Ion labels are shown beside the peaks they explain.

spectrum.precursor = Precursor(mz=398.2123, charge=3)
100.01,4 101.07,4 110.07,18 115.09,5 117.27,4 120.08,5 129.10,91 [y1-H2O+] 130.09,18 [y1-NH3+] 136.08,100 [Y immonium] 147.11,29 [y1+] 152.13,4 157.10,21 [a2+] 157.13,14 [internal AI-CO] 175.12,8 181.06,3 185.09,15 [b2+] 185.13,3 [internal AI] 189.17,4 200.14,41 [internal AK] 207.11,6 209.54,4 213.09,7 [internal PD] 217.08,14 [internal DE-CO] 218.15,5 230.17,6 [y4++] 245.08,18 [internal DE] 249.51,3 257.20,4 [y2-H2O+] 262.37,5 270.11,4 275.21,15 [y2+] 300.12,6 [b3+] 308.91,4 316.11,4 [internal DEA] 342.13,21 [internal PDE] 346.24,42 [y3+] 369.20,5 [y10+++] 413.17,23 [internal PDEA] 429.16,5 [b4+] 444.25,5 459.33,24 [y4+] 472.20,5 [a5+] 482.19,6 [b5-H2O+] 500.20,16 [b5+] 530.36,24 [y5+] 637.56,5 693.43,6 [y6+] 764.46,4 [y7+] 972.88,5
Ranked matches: {"SPDEAYAIAKK": 0.99}
Elemental formula: C53H85N13O18; Calculated mass: 1191.6136 Da; Precursor error: +1.3 ppm; Bonds covered: 10 of 10; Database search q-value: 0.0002

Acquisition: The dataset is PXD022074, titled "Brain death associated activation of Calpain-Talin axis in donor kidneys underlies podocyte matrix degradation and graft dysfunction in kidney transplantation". Organism(s): Homo sapiens. Recorded for this sample: run type: fraction series; material: kidney cortex biopsy, pooled; fraction: gel slice 14. For digestion, trypsin was used. The instrument was Q Exactive HF.